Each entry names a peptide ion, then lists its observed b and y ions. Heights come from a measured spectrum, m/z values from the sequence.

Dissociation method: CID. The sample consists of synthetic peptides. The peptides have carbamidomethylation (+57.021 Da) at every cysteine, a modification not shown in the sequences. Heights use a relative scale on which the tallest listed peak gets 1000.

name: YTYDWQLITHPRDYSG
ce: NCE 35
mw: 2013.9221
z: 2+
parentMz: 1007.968
msms:
  326.135: 8  # y3
  441.162: 8  # y4
  523.257: 24  # y9^2
  543.209: 33  # b4
  597.263: 46  # y5
  661.314: 16  # b10^2
  694.315: 519  # y6
  709.841: 15  # b11^2
  729.288: 21  # b5
  736.868: 93  # y12^2
  794.381: 12  # y13^2
  831.374: 257  # y7
  845.405: 110  # b13^2
  857.346: 138  # b6
  875.913: 163  # y14^2
  926.936: 84  # b14^2
  932.422: 1000  # y8
  970.430: 123  # b7
  970.452: 123  # b15^2
  1045.506: 236  # y9
  1083.515: 45  # b8
  1158.590: 149  # y10
  1184.562: 38  # b9
  1286.649: 67  # y11
  1321.621: 159  # b10
  1472.728: 30  # y12
  1574.775: 3  # b12
  1587.755: 11  # y13
  1750.818: 6  # y14

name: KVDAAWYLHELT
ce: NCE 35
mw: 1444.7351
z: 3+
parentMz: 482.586
msms:
  172.102: 1  # b3^2
  207.621: 1  # b4^2
  228.171: 2  # b2
  233.150: 2  # y2
  243.140: 2  # b5^2
  250.129: 1  # y4^2
  306.671: 3  # y5^2
  336.179: 46  # b6^2
  343.198: 4  # b3
  362.192: 5  # y3
  388.203: 27  # y6^2
  414.235: 6  # b4
  417.711: 38  # b7^2
  474.253: 19  # b8^2
  481.243: 5  # y7^2
  485.272: 12  # b5
  499.251: 8  # y4
  516.761: 1  # y8^2
  542.782: 16  # b9^2
  552.280: 1  # y9^2
  607.304: 46  # b10^2
  612.335: 28  # y5
  659.327: 4  # y11^2
  663.846: 1000  # b11^2
  671.351: 39  # b6
  775.398: 21  # y6
  834.414: 17  # b7
  947.499: 1  # b8
  961.478: 1  # y7
  1103.552: 1  # y9

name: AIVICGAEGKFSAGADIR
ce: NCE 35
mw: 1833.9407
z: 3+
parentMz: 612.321
msms:
  175.119: 1  # y1
  185.128: 45  # b2
  202.119: 1  # y3^2
  266.148: 1  # y5^2
  284.197: 94  # b3
  288.203: 119  # y2
  301.666: 18  # y6^2
  345.182: 25  # y7^2
  397.281: 41  # b4
  403.230: 38  # y3
  418.717: 26  # y8^2
  474.267: 64  # y4
  482.764: 17  # y9^2
  500.268: 69  # b10^2
  511.275: 62  # y10^2
  531.289: 443  # y5
  557.312: 52  # b5
  573.802: 87  # b11^2
  575.796: 51  # y11^2
  602.326: 188  # y6
  617.318: 10  # b12^2
  639.826: 164  # y13^2
  652.837: 176  # b13^2
  681.348: 71  # b14^2
  685.370: 43  # b7
  689.358: 127  # y7
  716.866: 53  # b15^2
  719.841: 336  # y14^2
  774.380: 71  # b16^2
  776.383: 489  # y15^2
  814.413: 43  # b8
  825.917: 1000  # y16^2
  830.922: 13  # b17^2
  836.426: 44  # y8
  871.434: 11  # b9
  882.459: 3  # y17^2
  964.521: 3  # y9
  999.529: 56  # b10
  1021.543: 5  # y10
  1146.598: 25  # b11
  1150.585: 1  # y11
  1233.630: 8  # b12
  1278.644: 1  # y13
  1304.667: 1  # b13
  1551.758: 1  # y15

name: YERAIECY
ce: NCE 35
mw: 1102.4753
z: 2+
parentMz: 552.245
msms:
  182.081: 165  # y1
  260.629: 1  # b4^2
  293.113: 112  # b2
  317.171: 3  # b5^2
  342.112: 650  # y2
  381.693: 44  # b6^2
  406.192: 1  # y6^2
  449.214: 110  # b3
  461.708: 763  # b7^2
  471.154: 286  # y3
  520.251: 99  # b4
  584.238: 34  # y4
  633.336: 883  # b5
  655.276: 59  # y5
  762.378: 1000  # b6
  811.377: 206  # y6
  922.409: 521  # b7
  940.419: 26  # y7